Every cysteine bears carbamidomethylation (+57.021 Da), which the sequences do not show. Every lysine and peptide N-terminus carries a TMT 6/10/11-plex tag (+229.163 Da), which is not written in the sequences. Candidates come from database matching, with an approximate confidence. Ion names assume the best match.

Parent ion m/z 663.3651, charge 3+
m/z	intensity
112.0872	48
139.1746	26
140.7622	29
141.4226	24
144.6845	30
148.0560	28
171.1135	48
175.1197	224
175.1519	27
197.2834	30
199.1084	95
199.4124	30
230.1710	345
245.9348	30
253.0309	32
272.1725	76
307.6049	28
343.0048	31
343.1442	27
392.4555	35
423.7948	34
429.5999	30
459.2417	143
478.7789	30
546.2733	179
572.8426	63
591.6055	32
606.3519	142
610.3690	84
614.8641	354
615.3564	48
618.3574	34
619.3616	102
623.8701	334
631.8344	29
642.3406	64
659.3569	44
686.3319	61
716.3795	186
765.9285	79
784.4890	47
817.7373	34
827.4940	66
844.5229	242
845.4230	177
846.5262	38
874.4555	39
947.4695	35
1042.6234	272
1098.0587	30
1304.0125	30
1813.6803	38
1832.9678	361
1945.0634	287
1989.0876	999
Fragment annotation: y1 175.1197, y6 844.5229, y8 1042.6234, b3 459.2417, b4 546.2733, b5 659.3569, b6 716.3795, b7 845.4230, y6-17 827.4940, immonium R-17 112.0872, intact tag 230.1710
What it could be:
* GGDSIGETPTPGASKR 99%
Modified residues: only the fixed ones
Elemental formula: C78[13C]8H144N22[15N]2O29
Calculated mass: 1987.0740 Da
Explained intensity: 32%
Species: Homo sapiens
Precursor neutral mass: 1987.073 Da
Order not shown by the fragments: G1-D3, P9-T10, P11-K15

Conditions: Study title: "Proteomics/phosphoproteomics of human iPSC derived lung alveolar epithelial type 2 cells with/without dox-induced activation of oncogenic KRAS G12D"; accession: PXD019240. The biological material was derived from Homo sapiens. Conditions of this sample: strain: iPSC line with NKX2-1 GFP and SFTPC tdTomato reporters; material: iPSC-derived alveolar epithelial type 2 cells; genotype: doxycycline-inducible KRAS G12D in AAVS1; extract: whole proteome; tmt mix: doxycycline vs vehicle. enzyme=trypsin. Run on Q Exactive HF-X. Fragments with a clear isotope pattern were recalculated as singly charged ions.